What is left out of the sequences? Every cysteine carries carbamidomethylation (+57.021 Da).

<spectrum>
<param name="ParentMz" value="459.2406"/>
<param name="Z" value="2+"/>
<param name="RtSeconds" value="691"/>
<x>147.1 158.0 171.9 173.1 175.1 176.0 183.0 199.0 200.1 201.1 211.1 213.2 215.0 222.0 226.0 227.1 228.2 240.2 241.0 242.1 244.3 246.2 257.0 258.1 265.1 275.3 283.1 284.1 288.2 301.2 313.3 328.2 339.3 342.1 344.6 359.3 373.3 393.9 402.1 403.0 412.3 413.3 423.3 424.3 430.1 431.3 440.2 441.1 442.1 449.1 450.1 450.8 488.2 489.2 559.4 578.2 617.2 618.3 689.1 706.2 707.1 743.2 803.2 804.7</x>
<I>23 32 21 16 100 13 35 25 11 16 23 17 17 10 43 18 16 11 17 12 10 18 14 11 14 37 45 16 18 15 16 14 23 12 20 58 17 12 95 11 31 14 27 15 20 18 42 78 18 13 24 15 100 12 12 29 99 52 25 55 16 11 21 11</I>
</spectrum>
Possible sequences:
* GDKEEAIR (confidence 0.99)
Mods: none
Monoisotopic mass: 916.4614 Da
Explained intensity: 34%
Bonds covered: 6 of 7
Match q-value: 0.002
Protein's organism: Escherichia coli
Peptide ends: one end was not made by the enzyme
Interpreted peaks: 175.1 (y1), 288.2 (y2), 359.3 (y3), 488.2 (y4), 617.2 (y5), 373.3 (y6^2), 301.2 (b3), 430.1 (b4), 559.4 (b5), 743.2 (b7), 283.1 (b3-18), 450.1 (precursor-18^2), 489.2 (y4 M+1), 618.3 (y5 M+1)

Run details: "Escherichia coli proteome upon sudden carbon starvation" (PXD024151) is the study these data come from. Species of origin: Escherichia coli. Sample conditions: material: cells. Proteins were subjected to digestion with trypsin. The instrument was LTQ Orbitrap Elite, and the fragmentation method was CID. Fragment masses are of low resolution, good to about 0.5 m/z.